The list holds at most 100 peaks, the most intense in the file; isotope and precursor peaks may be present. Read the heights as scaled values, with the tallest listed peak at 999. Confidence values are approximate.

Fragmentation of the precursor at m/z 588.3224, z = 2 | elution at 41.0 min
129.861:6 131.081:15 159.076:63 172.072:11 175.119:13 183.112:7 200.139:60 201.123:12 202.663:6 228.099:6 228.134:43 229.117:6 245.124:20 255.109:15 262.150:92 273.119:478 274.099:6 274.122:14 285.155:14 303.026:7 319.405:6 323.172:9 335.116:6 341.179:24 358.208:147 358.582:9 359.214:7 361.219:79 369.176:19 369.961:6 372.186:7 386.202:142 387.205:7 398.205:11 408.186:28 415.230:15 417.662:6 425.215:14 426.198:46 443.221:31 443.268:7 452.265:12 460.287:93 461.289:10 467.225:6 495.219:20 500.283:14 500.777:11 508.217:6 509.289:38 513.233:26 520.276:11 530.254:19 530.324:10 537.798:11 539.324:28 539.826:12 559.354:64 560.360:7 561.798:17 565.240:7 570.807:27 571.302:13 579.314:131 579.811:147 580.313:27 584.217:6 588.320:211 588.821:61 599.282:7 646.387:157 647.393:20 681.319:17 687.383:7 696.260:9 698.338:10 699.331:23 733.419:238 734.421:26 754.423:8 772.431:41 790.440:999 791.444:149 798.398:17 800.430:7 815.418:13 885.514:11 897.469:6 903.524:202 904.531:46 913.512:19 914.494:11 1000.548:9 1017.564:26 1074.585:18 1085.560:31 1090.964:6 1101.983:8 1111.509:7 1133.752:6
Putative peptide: TGNLGSSVVVSR (confidence 0.99)
Modifications: none
Monoisotopic mass: 1174.6306 Da
Mass error: -0.3 ppm
Share of listed intensity explained: 90%
Bonds covered: 11 of 11
Protein match: Large ribosomal subunit protein eL22 (rpl22, Q09668)
Location: 44-55
Species: Schizosaccharomyces pombe
Order not shown by the fragments: none
Explained peaks: y8 = 790.440, b3 = 273.119, y7 = 733.419, precursor++ = 588.320, y9 = 903.524, y6 = 646.387, y8 isotope = 791.444, precursor-NH3++ = 579.811, y7-H2O++ = 358.208, b4 = 386.202, precursor-H2O++ = 579.314, y4 = 460.287, y2 = 262.150, y3 = 361.219, y5 = 559.354, b2 = 159.076, precursor++ isotope = 588.821, int. NL-CO = 200.139, b5-NH3 = 426.198, y9 isotope = 904.531, int. NL = 228.134, y8-H2O = 772.431, y10++ = 509.289, b5 = 443.221, precursor-NH3++ isotope = 580.313, y10 = 1017.564, y7 isotope = 734.421, b6-NH3 = 513.233, b8-NH3 = 699.331, a3 = 245.124, y6 isotope = 647.393, b4-NH3 = 369.176, b6 = 530.254, y11 = 1074.585, b9-NH3 = 798.398, a2 = 131.081, b3-H2O = 255.109, a5 = 415.230, int. GNL = 285.155, y10-H2O++ = 500.283, b5-H2O = 425.215, b3 isotope = 274.122, y1 = 175.119, b9 = 815.418, y9++ = 452.265, int. GN = 172.072, y9-H2O = 885.514, y10-NH3++ = 500.777, y11++ = 537.798, b10 = 914.494, y4 isotope = 461.289, b8-H2O = 698.338, y10-NH3 = 1000.548, int. NLGS = 372.186, b7-H2O = 599.282, b4 isotope = 387.205, y5 isotope = 560.360, b10-NH3 = 897.469

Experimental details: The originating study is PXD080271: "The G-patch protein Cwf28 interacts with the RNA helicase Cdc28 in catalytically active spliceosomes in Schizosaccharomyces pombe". The sample was obtained from Schizosaccharomyces pombe. Sample details: strain: h- cwf28-TAP::KanMX4; genotype: Cwf28 C-terminally TAP-tagged; material: tandem affinity purification eluate from cells; treatment: bait: Cwf28-TAP; medium: YE + 5S, 32 °C; extract: tandem affinity purification, tryptic digest. The protein sample was treated with trypsin for digestion. Tandem mass spectra were obtained on LTQ Orbitrap Elite by means of HCD fragmentation.